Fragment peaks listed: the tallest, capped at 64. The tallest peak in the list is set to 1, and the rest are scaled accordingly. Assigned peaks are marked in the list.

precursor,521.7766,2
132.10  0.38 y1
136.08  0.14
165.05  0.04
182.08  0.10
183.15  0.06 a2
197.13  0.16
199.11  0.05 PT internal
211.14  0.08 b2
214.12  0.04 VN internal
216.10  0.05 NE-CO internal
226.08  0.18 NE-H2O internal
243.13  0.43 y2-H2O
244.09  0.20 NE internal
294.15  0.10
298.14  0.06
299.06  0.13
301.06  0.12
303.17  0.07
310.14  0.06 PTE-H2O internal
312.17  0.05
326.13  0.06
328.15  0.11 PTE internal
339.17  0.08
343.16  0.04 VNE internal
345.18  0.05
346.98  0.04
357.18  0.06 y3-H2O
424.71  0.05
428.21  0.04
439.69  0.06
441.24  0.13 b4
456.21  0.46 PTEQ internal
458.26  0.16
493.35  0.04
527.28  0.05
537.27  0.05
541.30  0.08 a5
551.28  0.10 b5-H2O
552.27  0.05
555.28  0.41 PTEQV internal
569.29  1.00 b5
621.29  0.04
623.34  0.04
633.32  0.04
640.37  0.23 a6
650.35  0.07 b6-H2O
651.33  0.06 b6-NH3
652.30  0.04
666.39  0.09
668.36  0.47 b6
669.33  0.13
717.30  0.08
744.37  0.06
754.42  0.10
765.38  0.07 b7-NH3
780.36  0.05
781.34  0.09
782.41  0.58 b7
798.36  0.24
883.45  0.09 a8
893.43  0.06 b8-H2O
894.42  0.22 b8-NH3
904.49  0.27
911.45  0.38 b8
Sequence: IPTEQVNEL, 98%
Modified residues: none
Formula: C45H75N11O17
Theoretical neutral mass: 1041.5342 Da
Precursor error: +4.2 ppm
Intensity explained: 68%
Cleavages seen: 6 of 8
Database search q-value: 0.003
Protein's organism: Homo sapiens
Observed mass: 1041.539 Da
Order taken from the database: I1-P2, T3-E4

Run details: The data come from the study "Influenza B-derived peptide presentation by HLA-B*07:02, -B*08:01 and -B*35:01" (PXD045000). The sample was prepared from Homo sapiens. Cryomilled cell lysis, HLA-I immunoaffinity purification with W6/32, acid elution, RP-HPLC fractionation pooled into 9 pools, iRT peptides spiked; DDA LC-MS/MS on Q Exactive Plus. Recorded for this sample: strain: C1R.B*35:01; material: B-lymphoblastoid cells; genotype: transfected with HLA-B*35:01; treatment: uninfected; extract: HLA class I peptides immunopurified with W6/32 antibody; fraction: pool 4. Enzyme field: none; sample not digested.